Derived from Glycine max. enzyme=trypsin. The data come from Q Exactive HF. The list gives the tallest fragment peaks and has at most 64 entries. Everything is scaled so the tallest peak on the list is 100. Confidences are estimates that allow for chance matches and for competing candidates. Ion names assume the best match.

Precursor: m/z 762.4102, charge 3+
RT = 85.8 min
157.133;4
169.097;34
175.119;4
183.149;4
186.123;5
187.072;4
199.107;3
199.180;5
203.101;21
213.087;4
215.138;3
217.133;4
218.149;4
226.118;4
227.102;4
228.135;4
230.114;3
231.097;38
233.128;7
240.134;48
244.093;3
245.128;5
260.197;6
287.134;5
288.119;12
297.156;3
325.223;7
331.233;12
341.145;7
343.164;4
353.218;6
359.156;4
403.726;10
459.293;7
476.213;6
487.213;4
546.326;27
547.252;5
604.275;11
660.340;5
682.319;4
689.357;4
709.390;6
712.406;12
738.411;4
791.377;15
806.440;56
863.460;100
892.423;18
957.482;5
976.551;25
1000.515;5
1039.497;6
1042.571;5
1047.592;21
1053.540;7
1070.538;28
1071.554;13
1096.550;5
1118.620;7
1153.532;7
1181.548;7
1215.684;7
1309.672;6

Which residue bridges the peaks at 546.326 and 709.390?
Subtraction gives 163.064, which matches the residue mass of tyrosine (Y) (163.063).

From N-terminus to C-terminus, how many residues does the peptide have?
Peptide length = 22 residues.

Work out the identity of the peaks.
y_2+ +IK 260.20
y_3+ +A 331.23
y_4+ +Q 459.29
y_5+ +S 546.33
y_6+ +Y 709.39
y_7+ +P 806.44
y_7++ 403.73
y_8+ +G 863.46
y_9+ +L 976.55
y_10+ +A 1047.59
y_11+ +A 1118.62
y_12+ +P 1215.68
b_6+ 712.41
b_10+ 1070.54
b_13+ +PAA 1309.67
b_3-H2O+ 353.22
b_10-NH3+ 1053.54
int AP 169.10
int EG 187.07
int TE-CO 203.10
int TE-H2O 213.09
int GAP 226.12
int VQ 228.14
int QT 230.11
int TE 231.10
int APA 240.13
int EN 244.09
int SQA 287.13
int TEG 288.12
int GAPA 297.16
int QTE-H2O 341.15
int ENV 343.16
int QTE 359.16
int PYSQ 476.21
int PYSQA 547.25
int PYSQAI 660.34

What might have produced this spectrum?
IKENVQTEGAPAALGPYSQAIK
Estimated confidence: 0.99

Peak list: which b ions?
b6, b10 and b13.

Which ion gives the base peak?
m/z 863.460 represents y_8+, namely the last 8 residues (GPYSQAIK), charge 1+.

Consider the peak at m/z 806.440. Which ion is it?
The ion y_7+ accounts for m/z 806.440: the last 7 residues (PYSQAIK), charge 1+.